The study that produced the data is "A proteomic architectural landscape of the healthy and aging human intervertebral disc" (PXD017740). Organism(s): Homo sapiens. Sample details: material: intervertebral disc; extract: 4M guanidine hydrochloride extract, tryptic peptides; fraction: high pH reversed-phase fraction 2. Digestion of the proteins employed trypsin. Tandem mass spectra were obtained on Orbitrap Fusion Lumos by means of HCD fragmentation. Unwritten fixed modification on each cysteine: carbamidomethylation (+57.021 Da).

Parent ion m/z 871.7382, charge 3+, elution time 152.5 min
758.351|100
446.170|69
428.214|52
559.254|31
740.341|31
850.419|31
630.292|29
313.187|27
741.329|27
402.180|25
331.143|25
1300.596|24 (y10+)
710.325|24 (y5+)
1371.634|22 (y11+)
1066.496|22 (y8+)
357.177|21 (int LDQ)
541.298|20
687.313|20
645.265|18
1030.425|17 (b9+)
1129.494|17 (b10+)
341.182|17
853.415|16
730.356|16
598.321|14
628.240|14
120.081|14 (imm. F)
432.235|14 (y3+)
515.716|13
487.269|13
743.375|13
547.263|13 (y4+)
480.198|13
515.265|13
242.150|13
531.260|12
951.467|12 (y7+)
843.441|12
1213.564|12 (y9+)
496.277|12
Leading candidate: QQACLDQDAVIASFDQLYDAWR
Chance of being right: 90%
Modifications: only the fixed ones; Chemical formula: C114H169N31O38S; Calculated mass: 2612.1966 Da; Matched intensity: 23%; Bond coverage: 10 of 21; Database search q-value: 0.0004; Protein's organism: Homo sapiens; Specificity: one end was not made by the enzyme